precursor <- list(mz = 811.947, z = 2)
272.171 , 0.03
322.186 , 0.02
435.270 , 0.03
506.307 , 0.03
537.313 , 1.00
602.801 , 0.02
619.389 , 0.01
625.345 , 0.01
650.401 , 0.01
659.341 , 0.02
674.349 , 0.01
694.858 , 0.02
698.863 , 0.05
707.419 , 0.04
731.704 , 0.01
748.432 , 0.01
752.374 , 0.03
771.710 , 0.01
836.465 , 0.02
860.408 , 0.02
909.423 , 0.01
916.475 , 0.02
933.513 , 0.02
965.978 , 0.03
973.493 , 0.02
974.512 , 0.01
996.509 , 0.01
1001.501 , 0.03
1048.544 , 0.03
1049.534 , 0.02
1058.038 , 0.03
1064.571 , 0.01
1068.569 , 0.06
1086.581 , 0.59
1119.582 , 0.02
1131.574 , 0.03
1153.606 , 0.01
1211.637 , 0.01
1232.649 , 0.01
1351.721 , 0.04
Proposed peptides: {"LLGQFDLEGIPPAPR": 0.99}
Bond coverage: 9 of 14; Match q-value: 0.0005; Neutral mass: 1621.879 Da; Order taken from the database: G3-Q4, P11-A13, P14-R15
Ion assignments:
y5: 537.313
b10: 1086.581
b10-H2O: 1068.569
y13^2: 698.863
b13: 1351.721
y7: 707.419
y2: 272.171
b8: 916.475
b9: 973.493
y8: 836.465
y10: 1064.571
y11: 1211.637
y6: 650.401
b6: 674.349

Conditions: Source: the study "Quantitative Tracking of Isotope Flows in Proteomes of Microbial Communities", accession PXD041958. Experimental condition: organism: acid mine drainage microbial community; material: biofilm; time: time point 0; setting: laboratory bioreactor, 40 °C, aerobic. The protease here was trypsin. Spectra from LTQ Orbitrap Velos, fragmentation method CID.